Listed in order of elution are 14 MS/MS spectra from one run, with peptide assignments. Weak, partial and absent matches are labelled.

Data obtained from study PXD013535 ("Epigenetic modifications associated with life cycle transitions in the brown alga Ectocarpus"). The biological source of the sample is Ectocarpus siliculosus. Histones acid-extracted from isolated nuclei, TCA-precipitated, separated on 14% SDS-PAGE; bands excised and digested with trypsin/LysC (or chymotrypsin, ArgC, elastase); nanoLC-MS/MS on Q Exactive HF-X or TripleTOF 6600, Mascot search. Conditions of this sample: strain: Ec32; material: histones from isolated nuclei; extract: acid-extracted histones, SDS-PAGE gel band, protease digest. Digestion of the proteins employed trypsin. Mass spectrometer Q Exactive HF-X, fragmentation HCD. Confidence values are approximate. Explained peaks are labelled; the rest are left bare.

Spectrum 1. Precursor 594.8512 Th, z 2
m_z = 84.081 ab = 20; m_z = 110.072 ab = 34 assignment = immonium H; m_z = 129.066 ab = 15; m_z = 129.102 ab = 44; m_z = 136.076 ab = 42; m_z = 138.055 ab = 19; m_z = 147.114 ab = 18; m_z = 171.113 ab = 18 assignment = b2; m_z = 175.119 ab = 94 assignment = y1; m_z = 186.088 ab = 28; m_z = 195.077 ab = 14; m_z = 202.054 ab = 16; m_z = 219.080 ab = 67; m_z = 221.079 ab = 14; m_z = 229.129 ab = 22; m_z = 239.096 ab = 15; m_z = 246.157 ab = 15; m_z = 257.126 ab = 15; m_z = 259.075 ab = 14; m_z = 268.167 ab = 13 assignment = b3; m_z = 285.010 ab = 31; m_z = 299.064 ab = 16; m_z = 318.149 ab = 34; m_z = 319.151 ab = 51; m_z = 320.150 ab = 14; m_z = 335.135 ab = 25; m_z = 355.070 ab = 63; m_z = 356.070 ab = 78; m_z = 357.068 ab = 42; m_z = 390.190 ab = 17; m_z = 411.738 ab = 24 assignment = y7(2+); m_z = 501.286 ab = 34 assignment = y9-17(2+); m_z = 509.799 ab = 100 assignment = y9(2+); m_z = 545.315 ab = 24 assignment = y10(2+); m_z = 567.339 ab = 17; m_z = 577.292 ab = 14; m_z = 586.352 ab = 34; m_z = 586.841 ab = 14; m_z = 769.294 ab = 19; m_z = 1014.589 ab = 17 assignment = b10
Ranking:
  VAPVHSGPLRR 0.75

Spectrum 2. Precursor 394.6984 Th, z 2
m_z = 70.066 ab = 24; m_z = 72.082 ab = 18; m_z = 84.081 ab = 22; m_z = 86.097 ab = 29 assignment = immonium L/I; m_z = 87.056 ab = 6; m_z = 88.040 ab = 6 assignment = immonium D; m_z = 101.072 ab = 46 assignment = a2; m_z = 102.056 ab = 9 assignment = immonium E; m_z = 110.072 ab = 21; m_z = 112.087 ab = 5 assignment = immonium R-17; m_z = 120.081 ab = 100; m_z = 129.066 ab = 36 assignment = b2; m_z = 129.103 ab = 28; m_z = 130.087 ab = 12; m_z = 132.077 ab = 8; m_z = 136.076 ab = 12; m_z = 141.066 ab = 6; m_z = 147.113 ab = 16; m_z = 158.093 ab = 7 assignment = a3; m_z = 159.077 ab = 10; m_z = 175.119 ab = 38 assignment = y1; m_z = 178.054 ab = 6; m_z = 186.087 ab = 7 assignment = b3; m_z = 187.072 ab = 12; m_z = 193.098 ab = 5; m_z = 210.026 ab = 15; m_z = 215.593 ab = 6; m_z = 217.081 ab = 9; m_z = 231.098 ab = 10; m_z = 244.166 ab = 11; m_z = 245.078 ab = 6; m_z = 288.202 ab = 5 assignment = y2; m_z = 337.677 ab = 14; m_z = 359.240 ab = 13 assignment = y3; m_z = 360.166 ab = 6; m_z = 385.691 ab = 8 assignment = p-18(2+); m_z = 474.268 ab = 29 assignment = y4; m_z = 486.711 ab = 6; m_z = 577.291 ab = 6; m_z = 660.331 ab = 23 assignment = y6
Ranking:
  GAGEDALR 0.90
Elemental formula: C31H53N11O13; Calculated monoisotopic mass: 787.3824 Da; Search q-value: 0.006

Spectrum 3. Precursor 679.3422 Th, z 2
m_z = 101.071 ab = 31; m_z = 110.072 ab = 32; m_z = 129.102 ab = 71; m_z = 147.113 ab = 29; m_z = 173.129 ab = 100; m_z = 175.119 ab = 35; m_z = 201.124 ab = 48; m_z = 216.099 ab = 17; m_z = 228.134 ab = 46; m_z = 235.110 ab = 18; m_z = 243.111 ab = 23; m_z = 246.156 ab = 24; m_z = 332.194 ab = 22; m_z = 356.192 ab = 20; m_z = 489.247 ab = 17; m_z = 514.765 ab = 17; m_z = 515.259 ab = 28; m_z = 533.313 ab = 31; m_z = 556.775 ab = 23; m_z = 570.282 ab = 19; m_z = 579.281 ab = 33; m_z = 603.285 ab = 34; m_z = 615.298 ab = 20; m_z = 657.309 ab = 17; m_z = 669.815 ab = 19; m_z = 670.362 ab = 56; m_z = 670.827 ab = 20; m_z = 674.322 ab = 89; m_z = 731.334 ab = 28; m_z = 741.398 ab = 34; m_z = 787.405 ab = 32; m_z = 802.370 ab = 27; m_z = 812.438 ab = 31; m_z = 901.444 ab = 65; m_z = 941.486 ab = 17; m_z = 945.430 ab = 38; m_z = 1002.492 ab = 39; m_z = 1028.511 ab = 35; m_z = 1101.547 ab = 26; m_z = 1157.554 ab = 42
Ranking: unassigned
Seems to contain ions of: TVESEAAHGTVTR [z=2] - y1 175.119, b2 201.124, y6 670.362, y7 741.398, y8 812.438, y9 941.486, y10 1028.511, y11 1157.554

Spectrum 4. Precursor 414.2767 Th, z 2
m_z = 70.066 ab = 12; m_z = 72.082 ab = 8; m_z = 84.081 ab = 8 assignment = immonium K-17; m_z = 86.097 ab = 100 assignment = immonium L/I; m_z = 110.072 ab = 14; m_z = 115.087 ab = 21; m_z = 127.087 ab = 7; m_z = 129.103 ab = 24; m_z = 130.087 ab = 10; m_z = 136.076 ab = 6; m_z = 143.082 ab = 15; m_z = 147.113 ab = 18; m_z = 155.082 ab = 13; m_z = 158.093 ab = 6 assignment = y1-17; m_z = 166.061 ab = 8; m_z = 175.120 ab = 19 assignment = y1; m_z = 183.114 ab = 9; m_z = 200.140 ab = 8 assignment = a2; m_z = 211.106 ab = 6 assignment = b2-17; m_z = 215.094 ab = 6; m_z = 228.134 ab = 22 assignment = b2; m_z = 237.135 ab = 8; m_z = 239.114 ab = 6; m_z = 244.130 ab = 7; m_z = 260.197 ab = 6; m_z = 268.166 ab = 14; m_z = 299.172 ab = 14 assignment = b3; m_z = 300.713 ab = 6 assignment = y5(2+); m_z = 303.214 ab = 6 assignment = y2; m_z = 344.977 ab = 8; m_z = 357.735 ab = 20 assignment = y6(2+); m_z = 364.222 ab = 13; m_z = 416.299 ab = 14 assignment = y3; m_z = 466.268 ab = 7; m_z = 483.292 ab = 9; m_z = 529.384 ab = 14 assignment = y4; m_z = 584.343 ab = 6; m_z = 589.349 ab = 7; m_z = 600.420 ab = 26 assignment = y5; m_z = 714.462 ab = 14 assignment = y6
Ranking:
  INALIKR 0.95
Elemental formula: C37H70N12O9; Calculated monoisotopic mass: 826.5389 Da; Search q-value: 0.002

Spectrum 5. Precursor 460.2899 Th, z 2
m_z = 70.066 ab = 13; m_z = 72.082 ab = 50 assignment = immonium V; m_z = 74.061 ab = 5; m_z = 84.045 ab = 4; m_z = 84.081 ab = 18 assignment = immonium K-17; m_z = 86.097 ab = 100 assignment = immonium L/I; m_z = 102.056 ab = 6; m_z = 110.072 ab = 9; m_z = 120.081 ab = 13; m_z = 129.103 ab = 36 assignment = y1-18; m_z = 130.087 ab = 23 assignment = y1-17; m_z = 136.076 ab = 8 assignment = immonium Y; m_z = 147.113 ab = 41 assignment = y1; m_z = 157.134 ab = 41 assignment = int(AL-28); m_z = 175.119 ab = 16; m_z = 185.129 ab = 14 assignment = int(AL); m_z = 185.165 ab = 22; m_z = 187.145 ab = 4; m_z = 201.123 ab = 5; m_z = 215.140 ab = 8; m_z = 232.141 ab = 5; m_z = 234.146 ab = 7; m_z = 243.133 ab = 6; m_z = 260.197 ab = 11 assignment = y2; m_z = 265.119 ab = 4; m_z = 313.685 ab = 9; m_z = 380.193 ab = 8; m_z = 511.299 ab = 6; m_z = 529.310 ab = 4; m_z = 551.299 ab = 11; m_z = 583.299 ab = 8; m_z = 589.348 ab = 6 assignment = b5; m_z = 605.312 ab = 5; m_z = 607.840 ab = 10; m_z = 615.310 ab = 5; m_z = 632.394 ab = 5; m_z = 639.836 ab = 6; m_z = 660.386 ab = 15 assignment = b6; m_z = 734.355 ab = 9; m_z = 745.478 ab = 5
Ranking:
  RVYLGALK 0.50

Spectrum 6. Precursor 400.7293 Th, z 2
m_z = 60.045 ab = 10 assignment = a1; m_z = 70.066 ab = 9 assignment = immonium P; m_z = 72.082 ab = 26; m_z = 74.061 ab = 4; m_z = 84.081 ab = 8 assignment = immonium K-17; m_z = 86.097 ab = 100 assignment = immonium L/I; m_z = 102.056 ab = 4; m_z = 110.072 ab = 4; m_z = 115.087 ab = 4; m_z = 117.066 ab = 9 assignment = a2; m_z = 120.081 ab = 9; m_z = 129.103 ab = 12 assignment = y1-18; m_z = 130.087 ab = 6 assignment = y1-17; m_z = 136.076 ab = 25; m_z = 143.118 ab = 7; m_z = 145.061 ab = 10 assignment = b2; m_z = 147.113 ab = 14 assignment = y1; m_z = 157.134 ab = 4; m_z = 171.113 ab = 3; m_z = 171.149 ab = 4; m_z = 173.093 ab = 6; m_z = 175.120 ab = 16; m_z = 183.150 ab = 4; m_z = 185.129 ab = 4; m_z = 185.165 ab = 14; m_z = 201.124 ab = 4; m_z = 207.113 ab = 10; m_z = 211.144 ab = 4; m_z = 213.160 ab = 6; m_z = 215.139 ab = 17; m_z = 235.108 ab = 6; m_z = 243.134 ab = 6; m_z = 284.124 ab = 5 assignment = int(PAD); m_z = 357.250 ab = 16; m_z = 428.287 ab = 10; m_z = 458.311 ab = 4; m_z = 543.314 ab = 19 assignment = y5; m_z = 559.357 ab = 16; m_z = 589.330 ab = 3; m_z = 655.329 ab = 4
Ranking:
  SGLPADLK 0.40

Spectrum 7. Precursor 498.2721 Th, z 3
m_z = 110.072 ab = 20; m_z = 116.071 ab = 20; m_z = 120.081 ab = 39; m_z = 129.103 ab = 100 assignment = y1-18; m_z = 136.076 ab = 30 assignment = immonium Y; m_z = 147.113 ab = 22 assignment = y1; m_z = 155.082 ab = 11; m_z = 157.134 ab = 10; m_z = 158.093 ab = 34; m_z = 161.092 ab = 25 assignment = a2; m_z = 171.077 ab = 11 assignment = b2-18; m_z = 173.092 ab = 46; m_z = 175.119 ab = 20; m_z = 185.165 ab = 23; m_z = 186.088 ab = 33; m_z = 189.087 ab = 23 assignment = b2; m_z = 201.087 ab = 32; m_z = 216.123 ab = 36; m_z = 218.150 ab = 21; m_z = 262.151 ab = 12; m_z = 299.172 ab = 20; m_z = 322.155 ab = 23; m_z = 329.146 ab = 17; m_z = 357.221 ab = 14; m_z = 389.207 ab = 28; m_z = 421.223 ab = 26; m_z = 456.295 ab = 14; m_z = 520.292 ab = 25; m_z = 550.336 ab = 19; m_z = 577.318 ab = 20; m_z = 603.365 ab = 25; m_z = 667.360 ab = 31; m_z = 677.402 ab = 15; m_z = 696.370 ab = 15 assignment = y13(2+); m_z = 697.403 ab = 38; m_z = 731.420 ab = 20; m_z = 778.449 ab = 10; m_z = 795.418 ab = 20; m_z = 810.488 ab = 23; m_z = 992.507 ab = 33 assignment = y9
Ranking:
  TSALKPAQSYELGK 0.70
Likely interfering peptide: AEQFVVM[+15.9949]R [z=2] - y1 175.119, b2 201.087, y2 322.155, b3 329.146, y3 421.223, y4 520.292, y5 667.360, y6 795.418

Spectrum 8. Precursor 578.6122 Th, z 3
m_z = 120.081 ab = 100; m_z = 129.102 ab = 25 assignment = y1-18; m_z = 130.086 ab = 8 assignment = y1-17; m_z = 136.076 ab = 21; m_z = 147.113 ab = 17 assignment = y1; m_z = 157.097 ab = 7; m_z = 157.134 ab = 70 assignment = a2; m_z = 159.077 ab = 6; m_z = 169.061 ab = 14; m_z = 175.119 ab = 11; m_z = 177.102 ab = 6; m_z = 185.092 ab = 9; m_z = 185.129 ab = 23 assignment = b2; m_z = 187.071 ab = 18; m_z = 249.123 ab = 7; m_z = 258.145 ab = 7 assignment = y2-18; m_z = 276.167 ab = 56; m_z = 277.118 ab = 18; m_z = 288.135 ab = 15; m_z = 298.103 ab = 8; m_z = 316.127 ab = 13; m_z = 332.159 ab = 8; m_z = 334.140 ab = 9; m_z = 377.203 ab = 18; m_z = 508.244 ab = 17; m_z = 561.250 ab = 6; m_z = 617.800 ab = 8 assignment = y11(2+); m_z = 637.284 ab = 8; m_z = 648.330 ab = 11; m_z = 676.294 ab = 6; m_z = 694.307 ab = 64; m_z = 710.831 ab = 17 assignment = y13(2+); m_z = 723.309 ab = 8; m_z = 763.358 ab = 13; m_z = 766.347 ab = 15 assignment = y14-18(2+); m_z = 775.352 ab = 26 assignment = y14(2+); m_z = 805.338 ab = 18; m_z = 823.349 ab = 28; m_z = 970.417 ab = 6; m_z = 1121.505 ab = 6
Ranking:
  LAEADEVDNM[+15.9949]AVAIEK 0.60
Likely interfering peptide: EGFEGEMTEK [z=2] - b2 187.071, b3 334.140, y3 377.203, y4 508.244, y5 637.284, y6 694.307, y7 823.349, y8 970.417

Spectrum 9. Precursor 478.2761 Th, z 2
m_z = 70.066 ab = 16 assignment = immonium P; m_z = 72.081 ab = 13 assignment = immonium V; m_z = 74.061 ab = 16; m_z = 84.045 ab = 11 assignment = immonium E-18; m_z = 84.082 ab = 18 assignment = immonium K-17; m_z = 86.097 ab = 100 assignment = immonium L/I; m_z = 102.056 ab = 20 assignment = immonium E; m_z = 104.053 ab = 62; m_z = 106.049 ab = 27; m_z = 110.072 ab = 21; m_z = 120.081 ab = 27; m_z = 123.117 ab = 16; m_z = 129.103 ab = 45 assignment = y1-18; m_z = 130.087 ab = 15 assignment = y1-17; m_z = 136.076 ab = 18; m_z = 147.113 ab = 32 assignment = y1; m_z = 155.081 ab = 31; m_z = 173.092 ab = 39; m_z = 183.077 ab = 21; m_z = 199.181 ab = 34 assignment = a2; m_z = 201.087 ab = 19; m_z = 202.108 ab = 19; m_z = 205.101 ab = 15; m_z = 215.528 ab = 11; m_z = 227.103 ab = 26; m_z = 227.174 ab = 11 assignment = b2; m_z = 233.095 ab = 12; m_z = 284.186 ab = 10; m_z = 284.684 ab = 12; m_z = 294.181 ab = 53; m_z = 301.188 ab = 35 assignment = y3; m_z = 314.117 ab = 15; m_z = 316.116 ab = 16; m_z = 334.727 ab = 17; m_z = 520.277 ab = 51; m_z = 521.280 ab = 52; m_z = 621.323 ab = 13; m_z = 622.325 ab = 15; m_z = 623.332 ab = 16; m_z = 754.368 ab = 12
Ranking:
  ILEEAVPGK 0.30

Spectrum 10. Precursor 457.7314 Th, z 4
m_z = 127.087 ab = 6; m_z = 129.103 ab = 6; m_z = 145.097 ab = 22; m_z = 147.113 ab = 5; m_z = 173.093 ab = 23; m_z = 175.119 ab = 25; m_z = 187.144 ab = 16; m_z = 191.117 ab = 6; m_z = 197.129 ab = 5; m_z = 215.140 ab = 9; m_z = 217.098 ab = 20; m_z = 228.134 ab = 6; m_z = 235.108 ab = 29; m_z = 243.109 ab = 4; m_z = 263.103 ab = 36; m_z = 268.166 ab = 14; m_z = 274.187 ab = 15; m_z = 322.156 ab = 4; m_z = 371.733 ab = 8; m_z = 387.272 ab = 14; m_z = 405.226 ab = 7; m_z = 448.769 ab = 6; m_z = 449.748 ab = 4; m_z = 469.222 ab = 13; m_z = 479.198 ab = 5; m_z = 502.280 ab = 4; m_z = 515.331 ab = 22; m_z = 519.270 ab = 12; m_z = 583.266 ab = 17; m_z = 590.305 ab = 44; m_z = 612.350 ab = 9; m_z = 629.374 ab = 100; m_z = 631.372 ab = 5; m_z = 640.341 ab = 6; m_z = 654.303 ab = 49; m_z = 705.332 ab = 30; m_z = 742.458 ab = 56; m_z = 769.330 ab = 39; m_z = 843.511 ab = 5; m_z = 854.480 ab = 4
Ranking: unidentified

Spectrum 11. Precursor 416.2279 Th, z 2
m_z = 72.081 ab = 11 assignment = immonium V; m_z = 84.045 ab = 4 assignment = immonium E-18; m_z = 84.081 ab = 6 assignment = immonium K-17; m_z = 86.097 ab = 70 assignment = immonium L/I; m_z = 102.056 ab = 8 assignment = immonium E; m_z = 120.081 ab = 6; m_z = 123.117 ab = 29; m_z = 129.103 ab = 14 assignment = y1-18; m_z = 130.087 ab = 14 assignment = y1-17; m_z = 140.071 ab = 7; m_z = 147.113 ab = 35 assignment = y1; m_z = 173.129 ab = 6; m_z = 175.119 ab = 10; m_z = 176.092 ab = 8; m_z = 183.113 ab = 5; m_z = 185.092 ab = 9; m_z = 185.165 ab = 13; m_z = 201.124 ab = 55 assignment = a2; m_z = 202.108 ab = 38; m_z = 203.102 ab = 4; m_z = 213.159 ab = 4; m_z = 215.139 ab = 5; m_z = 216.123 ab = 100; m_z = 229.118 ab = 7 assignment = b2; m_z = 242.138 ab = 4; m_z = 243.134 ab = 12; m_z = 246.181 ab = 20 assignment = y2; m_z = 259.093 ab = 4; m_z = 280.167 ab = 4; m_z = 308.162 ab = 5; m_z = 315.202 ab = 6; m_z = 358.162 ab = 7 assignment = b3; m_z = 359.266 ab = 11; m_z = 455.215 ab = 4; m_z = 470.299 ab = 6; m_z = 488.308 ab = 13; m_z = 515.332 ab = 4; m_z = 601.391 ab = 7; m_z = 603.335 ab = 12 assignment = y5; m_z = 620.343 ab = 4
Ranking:
  DLEEVVK 0.60
  DLDLEVK 0.05
The evidence is split between these peptides.

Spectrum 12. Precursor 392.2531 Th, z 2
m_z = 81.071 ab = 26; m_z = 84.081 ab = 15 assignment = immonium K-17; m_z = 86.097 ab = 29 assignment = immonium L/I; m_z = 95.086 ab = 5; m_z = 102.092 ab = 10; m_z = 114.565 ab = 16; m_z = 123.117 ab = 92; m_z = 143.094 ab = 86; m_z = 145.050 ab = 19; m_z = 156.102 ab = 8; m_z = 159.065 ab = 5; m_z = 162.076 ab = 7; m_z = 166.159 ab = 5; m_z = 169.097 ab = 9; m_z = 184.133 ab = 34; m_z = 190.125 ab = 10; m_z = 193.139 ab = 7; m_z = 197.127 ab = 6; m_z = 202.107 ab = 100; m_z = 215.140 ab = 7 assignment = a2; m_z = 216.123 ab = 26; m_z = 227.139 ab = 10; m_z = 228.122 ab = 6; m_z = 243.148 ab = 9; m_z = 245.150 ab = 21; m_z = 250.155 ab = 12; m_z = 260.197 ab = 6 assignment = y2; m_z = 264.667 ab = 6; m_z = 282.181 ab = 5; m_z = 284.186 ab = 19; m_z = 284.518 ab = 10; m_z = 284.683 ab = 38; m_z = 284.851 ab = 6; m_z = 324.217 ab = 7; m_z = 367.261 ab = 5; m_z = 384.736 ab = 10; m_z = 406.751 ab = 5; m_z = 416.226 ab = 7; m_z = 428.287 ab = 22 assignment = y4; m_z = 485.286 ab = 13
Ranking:
  ELLPALK 0.25

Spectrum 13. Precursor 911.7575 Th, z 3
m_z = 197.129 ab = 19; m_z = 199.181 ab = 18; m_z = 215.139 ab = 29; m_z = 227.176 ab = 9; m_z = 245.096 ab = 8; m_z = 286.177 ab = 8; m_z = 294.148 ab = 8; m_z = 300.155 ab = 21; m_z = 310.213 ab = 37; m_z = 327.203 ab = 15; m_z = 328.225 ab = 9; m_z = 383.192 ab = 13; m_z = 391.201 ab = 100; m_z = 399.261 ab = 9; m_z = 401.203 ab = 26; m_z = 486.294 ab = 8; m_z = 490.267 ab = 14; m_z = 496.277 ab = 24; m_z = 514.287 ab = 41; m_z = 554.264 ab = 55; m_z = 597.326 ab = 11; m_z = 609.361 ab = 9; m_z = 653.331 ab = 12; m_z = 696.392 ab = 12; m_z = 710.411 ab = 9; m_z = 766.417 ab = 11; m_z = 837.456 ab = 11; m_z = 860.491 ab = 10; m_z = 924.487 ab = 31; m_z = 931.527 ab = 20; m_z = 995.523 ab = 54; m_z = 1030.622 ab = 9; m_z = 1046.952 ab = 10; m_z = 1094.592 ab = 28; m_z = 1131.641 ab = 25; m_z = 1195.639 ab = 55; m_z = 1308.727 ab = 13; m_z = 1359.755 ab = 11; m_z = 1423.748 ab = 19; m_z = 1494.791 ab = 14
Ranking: no peptide assigned
Seems to contain ions of: ITLADITVASALVYPM[+15.9949]K [z=2] - b2 215.139, y2 294.148, b3 328.225, y3 391.201, b4 399.261, b5 514.287, y4 554.264, y5 653.331, y6 766.417, y7 837.456, y8 924.487, y9 995.523, y10 1094.592, y11 1195.639, y12 1308.727, y13 1423.748, y14 1494.791

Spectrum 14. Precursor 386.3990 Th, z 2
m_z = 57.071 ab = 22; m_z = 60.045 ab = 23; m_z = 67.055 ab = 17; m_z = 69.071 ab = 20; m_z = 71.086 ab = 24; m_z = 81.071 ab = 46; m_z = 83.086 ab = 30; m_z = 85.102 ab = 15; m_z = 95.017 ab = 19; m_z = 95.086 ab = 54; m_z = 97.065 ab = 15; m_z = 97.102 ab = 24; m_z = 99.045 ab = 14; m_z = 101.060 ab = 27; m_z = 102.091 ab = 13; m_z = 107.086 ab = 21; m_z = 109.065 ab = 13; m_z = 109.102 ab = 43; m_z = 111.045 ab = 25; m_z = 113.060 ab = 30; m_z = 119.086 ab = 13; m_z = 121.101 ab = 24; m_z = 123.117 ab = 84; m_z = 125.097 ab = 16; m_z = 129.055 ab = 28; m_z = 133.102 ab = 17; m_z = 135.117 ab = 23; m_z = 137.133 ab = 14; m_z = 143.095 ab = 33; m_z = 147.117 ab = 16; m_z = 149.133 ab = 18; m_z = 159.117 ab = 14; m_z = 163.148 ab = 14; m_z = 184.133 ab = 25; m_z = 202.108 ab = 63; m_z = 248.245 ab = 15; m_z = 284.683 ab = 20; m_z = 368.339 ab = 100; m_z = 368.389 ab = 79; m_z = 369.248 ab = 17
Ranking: none found